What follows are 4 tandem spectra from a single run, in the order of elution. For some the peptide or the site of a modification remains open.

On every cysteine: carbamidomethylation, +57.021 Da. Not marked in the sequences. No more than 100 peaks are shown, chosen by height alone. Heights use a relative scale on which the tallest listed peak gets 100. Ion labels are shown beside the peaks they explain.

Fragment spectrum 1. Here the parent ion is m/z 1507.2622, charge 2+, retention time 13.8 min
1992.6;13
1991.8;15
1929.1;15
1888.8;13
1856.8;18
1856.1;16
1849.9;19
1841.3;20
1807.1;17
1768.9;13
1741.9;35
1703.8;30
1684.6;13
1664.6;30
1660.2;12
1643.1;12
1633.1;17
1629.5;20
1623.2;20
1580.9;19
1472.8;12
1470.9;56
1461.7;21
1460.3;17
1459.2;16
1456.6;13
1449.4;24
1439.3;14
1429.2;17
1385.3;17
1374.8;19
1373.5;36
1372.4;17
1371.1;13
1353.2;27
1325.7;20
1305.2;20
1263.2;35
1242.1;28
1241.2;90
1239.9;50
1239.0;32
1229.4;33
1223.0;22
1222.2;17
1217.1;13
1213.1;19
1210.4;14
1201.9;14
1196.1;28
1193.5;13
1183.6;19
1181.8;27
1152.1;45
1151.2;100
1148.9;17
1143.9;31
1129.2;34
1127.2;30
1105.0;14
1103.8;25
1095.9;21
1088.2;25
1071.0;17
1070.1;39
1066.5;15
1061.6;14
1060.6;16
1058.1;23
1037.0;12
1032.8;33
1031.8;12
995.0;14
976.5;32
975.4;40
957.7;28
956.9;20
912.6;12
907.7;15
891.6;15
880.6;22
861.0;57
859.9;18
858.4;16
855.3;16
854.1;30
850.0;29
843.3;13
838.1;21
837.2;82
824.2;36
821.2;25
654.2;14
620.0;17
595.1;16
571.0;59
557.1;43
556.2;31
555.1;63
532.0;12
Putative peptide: unassigned

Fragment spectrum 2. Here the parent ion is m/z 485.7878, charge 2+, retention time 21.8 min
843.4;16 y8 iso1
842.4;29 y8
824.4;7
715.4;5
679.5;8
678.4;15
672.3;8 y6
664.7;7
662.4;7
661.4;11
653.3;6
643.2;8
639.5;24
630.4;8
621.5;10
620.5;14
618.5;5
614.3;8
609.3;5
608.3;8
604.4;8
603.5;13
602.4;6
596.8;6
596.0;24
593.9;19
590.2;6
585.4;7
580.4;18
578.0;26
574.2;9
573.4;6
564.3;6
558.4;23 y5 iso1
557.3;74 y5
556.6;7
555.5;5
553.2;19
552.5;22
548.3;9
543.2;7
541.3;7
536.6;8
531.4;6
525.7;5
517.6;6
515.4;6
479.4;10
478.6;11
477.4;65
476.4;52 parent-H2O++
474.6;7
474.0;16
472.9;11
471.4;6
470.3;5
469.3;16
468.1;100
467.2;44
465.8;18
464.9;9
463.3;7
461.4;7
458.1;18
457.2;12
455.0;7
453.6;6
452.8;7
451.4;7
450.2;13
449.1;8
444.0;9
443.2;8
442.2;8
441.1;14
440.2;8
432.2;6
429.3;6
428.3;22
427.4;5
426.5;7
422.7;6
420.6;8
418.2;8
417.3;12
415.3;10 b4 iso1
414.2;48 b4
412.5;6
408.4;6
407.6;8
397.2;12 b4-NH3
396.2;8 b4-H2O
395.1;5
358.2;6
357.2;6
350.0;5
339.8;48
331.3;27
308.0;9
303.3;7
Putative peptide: KGLDPTALR (confidence 0.30)

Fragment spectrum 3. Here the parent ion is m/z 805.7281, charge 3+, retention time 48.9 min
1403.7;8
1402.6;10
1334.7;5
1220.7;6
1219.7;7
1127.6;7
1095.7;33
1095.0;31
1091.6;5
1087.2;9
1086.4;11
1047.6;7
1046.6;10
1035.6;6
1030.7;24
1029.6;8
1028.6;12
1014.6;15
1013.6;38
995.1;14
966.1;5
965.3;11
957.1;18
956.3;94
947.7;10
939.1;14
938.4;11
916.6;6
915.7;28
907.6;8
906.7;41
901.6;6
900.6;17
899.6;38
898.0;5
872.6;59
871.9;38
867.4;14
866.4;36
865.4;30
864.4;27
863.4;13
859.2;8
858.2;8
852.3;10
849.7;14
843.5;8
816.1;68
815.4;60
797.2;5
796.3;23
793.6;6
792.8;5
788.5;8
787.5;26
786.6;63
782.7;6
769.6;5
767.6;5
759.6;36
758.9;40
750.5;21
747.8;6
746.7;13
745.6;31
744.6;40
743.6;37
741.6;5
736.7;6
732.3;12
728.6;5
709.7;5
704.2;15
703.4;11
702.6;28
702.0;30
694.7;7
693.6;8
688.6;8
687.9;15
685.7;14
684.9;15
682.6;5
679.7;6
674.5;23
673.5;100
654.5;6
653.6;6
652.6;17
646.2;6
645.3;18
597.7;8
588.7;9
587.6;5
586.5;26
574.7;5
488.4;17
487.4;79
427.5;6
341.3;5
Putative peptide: none found

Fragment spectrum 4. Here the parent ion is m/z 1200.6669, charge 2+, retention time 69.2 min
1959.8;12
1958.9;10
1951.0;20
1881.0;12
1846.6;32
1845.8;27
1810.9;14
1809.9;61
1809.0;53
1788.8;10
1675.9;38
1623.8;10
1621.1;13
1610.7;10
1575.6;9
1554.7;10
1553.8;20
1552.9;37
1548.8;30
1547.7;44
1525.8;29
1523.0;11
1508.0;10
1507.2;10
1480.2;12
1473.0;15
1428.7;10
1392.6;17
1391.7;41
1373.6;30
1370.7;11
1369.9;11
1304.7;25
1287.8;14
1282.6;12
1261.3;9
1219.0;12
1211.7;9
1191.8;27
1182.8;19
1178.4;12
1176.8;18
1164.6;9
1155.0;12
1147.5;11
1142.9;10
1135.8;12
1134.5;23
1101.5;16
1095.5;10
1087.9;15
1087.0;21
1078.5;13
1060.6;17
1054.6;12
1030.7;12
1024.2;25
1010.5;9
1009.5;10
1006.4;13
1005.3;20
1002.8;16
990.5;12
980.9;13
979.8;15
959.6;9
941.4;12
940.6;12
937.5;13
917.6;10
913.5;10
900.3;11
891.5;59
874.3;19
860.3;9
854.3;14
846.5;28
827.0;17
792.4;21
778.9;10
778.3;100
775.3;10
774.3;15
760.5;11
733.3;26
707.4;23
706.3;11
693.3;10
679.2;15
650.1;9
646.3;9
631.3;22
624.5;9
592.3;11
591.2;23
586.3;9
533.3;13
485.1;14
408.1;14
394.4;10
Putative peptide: not identified

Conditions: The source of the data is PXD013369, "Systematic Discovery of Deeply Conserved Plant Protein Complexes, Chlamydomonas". In terms of species, the sample is from Chlamydomonas reinhardtii. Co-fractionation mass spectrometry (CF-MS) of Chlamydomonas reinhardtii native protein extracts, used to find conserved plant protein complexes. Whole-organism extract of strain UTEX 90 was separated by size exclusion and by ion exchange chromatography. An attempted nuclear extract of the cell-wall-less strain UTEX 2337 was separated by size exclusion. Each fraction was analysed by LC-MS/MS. Sample conditions: run type: fraction series; material: whole cells; fraction: 50. Proteins were digested with trypsin. Frag. method: CID. Fragment masses are of low resolution, good to about 0.5 m/z.